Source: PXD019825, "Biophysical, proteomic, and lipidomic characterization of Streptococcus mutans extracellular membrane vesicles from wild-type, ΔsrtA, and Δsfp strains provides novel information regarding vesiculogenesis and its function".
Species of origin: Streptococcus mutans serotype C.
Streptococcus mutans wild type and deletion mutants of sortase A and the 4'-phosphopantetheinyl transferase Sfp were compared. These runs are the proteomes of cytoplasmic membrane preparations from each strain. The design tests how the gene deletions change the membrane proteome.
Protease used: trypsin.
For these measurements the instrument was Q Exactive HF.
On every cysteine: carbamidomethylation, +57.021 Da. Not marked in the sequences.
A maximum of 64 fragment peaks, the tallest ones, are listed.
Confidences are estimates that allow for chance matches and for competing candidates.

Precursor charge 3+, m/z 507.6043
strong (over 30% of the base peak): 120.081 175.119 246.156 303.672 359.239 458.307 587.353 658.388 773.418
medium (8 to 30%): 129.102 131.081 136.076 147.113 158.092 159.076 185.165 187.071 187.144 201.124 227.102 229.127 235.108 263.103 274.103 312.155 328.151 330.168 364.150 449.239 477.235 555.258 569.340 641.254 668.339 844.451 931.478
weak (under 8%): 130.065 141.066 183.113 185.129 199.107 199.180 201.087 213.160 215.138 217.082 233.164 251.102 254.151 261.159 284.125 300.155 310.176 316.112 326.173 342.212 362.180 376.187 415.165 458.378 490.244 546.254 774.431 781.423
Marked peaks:
120.081	imm F
131.081	int. SA-CO
141.066	int. SA-H2O
158.092	y1-NH3
159.076	int. SA
175.119	y1
183.113	int. LS-H2O
185.129	int. IA
185.165	int. VI-CO
187.071	int. AD
187.144	a2
201.087	int. AE
201.124	int. LS
213.160	int. VI
215.138	b2
217.082	int. TD
229.127	y2-NH3
233.164	int. FL-CO
235.108	int. DF-CO
246.156	y2
261.159	int. FL
263.103	int. DF
274.103	int. SAD
300.155	int. AEV
312.155	b3-H2O
316.112	int. DAE
330.168	b3
342.212	y3-NH3
359.239	y3
364.150	int. TDF
376.187	int. DFL
449.239	a4
458.307	y4
477.235	b4
569.340	y5-H2O
587.353	y5
658.388	y6
773.418	y7
844.451	y8
931.478	y9
Sequence: ITDFLSADAEVIAR - very strong
Modifications: none
Theoretical neutral mass: 1519.7882 Da
Mass error: +1.9 ppm
Backbone bonds with an ion: 12 of 13
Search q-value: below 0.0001
Neutral mass: 1519.791 Da